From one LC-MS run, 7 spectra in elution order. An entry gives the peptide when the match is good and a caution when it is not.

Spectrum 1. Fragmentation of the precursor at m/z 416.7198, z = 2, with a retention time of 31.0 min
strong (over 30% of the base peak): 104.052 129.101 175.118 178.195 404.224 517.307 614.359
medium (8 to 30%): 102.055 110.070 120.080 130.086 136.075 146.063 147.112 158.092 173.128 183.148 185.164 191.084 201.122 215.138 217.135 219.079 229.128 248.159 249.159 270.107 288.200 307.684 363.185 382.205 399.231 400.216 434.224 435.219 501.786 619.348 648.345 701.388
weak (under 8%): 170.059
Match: MSPLSAAR (0.98)
Source protein: Polyprenol dehydrogenase (DHRSX, Q8N5I4)
What each peak is: 104.052 immonium M | 158.092 y_1-NH3+ | 173.128 int LS-CO | 175.118 y_1+ | 191.084 a_2+ | 201.122 int LS | 219.079 b_2+ | 229.128 y_2-NH3+ | 307.684 y_6++ | 404.224 y_4+ | 517.307 y_5+ | 614.359 y_6+ | 701.388 y_7+

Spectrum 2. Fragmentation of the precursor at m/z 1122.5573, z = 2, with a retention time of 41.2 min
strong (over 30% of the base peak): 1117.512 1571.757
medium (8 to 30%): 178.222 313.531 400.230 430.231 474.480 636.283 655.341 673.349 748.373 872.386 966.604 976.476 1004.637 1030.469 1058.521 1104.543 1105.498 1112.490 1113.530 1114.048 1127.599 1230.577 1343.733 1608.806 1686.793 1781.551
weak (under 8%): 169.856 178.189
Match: KSVDKDPMLLSGTHVMEGSGR (0.90)
Source protein: Plasma membrane calcium-transporting ATPase 2 (ATP2B2, Q01814)
What each peak is: 430.231 b_4+ | 636.283 y_6+ | 655.341 b_6-H2O+ | 673.349 b_6+ | 1030.469 y_10+ | 1058.521 y_20++ | 1114.048 prec-NH3++ | 1117.512 y_11+ | 1127.599 b_10+ | 1230.577 y_12+ | 1571.757 y_15+ | 1686.793 y_16+

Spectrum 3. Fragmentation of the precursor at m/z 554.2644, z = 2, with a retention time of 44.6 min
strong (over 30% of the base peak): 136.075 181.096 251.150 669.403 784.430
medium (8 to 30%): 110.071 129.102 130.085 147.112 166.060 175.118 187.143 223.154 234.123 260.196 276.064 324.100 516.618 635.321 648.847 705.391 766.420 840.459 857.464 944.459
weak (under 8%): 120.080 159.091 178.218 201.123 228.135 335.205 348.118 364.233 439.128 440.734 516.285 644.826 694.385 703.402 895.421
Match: YC(cam)DPNLGLR (0.99)
Source protein: Tumor necrosis factor receptor superfamily member 5 (CD40, P25942)
What each peak is: 136.075 immonium Y | 175.118 y_1+ | 228.135 int NL | 276.064 int C(cam)D | 324.100 b_2+ | 335.205 y_6++ | 439.128 b_3+ | 669.403 y_6+ | 766.420 y_7-H2O+ | 784.430 y_7+ | 944.459 y_8+

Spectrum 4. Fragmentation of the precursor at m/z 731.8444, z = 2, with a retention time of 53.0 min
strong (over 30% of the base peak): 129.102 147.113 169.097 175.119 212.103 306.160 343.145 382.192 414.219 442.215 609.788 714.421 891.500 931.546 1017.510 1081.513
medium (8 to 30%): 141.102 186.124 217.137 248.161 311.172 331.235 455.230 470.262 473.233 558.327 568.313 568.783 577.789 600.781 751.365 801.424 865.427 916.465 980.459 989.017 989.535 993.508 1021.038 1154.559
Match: IMHTDAM(ox)IIDMR (0.99)
Source protein: Retinol-binding protein 3 (RBP3, P10745)
What each peak is: 175.119 y_1+ | 217.137 a_2+ | 306.160 y_2+ | 382.192 b_3+ | 577.789 y_10-CH4SO++ | 600.781 y_10-H2O++ | 609.788 y_10++ | 865.427 y_7+ | 916.465 y_8-CH4SO+ | 980.459 y_8+ | 1017.510 y_9-CH4SO+ | 1081.513 y_9+

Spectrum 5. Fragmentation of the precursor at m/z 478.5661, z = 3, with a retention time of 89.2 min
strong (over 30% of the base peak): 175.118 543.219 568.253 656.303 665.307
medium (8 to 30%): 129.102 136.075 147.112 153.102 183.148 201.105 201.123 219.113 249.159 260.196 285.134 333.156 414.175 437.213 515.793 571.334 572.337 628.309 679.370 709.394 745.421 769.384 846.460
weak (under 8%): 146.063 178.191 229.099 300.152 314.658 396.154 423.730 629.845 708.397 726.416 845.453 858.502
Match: FHEEILPMFDR (0.99)
Source protein: Rod cGMP-specific 3',5'-cyclic phosphodiesterase subunit beta (PDE6B, P35913)
What each peak is: 175.118 y_1+ | 201.105 int PM-CO | 219.113 y_3++ | 229.099 int PM | 285.134 b_2+ | 333.156 y_5++ | 414.175 b_3+ | 437.213 y_3+ | 543.219 b_4+ | 568.253 y_4+ | 628.309 a_5+ | 656.303 b_5+ | 665.307 y_5+ | 769.384 b_6+

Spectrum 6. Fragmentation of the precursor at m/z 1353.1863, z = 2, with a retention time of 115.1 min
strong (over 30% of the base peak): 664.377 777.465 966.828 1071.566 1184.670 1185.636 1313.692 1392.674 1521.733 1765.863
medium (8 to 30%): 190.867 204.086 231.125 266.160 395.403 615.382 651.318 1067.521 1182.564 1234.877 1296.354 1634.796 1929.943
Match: KHGLEVIYMIEPIDEYC(cam)VQQLK (0.90)
Source protein: Heat shock protein HSP 90-alpha (HSP90AA1, P07900)
What each peak is: 266.160 b_2+ | 615.382 y_5+ | 664.377 b_6+ | 777.465 b_7+ | 1067.521 y_8+ | 1071.566 b_9+ | 1182.564 y_9+ | 1184.670 b_10+ | 1313.692 b_11+ | 1392.674 y_11+ | 1521.733 y_12+ | 1634.796 y_13+ | 1765.863 y_14+

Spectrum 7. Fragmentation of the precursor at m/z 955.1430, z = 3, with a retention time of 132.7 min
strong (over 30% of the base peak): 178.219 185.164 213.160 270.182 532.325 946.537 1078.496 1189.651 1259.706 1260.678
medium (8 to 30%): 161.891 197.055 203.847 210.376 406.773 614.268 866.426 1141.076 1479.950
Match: VLGIDSPVSELC(cam)SLNINMHHDPFLR (0.60)
What each peak is: 185.164 a_2+ | 213.160 b_2+ | 270.182 b_3+ | 532.325 y_4+

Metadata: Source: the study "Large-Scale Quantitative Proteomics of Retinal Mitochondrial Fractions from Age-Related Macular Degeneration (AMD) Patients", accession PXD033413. The sample material stems from Homo sapiens. Recorded for this sample: material: retinal pigment epithelium, organelle-enriched fraction; clinical group: early AMD (Minnesota Grading System stage 2). Proteolytic enzyme: trypsin. Measurements were performed with Orbitrap Fusion Lumos as the instrument.